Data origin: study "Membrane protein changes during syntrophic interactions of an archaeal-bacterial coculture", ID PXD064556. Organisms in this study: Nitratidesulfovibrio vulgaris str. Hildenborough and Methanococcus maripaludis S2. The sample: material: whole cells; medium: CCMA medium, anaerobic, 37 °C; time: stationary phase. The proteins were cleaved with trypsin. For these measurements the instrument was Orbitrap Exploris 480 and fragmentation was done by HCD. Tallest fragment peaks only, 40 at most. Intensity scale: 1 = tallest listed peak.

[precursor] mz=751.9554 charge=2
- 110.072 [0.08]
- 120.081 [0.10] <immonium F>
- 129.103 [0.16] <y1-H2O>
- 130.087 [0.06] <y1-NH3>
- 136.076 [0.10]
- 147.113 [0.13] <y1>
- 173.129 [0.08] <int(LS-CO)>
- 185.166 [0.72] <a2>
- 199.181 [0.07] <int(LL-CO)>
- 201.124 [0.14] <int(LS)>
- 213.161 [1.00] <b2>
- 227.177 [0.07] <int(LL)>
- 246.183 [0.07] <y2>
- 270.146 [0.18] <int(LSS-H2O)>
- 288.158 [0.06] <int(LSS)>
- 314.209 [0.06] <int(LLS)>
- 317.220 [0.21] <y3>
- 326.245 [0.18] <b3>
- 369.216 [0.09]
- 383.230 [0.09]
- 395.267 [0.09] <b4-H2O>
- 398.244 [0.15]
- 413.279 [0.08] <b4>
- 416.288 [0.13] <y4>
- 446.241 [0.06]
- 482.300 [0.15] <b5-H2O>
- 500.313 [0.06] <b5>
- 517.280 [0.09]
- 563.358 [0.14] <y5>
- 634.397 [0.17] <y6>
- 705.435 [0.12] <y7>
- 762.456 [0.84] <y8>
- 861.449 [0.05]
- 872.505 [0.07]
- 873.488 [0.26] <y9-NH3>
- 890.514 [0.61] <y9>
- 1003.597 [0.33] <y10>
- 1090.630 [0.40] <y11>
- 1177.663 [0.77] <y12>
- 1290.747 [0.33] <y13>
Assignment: VLLSSLQGAAFVAVK
Assignment confidence: almost certain
Modifications: none | Formula: C70H119N17O19 | Explained intensity: 91% | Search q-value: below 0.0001 | From protein: DNA-directed RNA polymerase subunit alpha (rpoA, Q72CF4) | Measured neutral mass: 1501.896 Da